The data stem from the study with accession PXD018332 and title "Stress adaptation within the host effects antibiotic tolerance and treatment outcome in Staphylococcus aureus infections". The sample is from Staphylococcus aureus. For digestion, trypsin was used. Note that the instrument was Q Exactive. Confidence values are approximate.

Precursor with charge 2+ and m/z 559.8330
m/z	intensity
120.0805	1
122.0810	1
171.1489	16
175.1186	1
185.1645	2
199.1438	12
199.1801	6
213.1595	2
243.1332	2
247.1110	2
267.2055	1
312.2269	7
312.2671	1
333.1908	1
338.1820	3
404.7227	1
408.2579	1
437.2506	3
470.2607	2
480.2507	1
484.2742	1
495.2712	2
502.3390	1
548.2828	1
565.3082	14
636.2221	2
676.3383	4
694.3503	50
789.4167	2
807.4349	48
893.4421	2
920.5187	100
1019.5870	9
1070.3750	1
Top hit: VVLIEQVYR
Estimated confidence: 99%
Mods: none | Formula: C52H87N13O14 | Calculated mass: 1117.6495 Da | Precursor error: +1.7 ppm | Explained intensity: 92% | Bond coverage: 8 of 8 | Neutral mass: 1117.651 Da
Labelled peaks: a2 (171.1489), y1 (175.1186), int VL-CO (185.1645), b2 (199.1438), int VL (213.1595), int IE (243.1332), b3 (312.2269), y2 (338.1820), y3 (437.2506), int IEQV (470.2607), int LIEQ (484.2742), y4-NH3 (548.2828), y4 (565.3082), y5-H2O (676.3383), y5 (694.3503), y6-H2O (789.4167), y6 (807.4349), y7 (920.5187), y8 (1019.5870)